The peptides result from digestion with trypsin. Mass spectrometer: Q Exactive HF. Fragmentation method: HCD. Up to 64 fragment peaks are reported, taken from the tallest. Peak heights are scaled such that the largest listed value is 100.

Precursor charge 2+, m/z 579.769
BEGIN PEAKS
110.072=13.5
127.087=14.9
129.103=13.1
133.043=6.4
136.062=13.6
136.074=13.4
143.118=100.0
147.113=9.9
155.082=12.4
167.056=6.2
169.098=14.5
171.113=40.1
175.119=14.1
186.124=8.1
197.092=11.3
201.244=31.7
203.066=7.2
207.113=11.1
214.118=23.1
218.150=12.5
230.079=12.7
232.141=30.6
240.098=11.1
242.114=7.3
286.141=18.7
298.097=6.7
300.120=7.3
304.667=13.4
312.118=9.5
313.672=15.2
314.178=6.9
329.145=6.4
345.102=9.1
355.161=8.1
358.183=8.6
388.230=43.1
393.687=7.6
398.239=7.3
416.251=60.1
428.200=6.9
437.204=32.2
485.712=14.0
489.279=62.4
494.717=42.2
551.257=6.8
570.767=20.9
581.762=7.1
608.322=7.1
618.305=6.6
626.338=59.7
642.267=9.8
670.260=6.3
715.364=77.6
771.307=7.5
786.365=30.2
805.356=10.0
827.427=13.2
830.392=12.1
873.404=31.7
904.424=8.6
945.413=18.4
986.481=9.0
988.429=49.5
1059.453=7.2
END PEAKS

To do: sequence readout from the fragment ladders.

Neutral mass 1157.523 Da (precursor m/z 579.769, 2+).

In the y series, reading runs from the C-terminus and begins at water plus a proton (19.018):
y1 175.119: +156.101 = R
y2 232.141: +57.022 = G
y? 388.230: +156.089 = a gap that may be R, or G + V (this step gives no order)
y? 489.279: +101.049 = T
y? 626.338: +137.059 = H
y? 786.365: +160.027 = C(+57.02)
y? 873.404: +87.039 = S
y? 988.429: +115.025 = D
Subtracting the last y ion from MH+: 170.10 = a gap that may be A + V, or G + L/I (this step gives no order)

b ladder, starting at 1.007 for a proton, read from the N-terminus:
b2 171.113: +170.106 = a gap that may be A + V, or G + L/I (this step gives no order)
b3 286.141: +115.028 = D
b? 670.260: +384.119 = residues not identified by this step
b? 771.307: +101.047 = T

The steps fix <170.106>DSC(cam)HT<156.089>GR, where a mass stands for residues that they leave open.

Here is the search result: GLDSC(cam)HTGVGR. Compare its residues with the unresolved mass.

The gap of 170.106 is GL, calculated 170.106.
The gap of 156.089 is GV, calculated 156.090.
Its calculated mass is 1157.525 Da, and the precursor gives 1157.523.

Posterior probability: 99%
Ions assigned:
143.118: a2
489.279: y5
626.338: y6
988.429: y9
388.230: y4
494.717: y9^2
171.113: b2
437.204: y8^2
873.404: y8
232.141: y2
786.365: y7
214.118: int GVG
570.767: precursor-H2O^2
286.141: b3
313.672: y6^2
175.119: y1
485.712: y9-H2O^2
110.072: immonium H
304.667: y6-H2O^2
642.267: a6
355.161: b4-H2O
393.687: y7^2
771.307: b7
203.066: int DS
608.322: y6-H2O
428.200: y8-H2O^2
314.178: y3-NH3
551.257: y10^2
298.097: int C(cam)H
133.043: immonium C(cam)
670.260: b6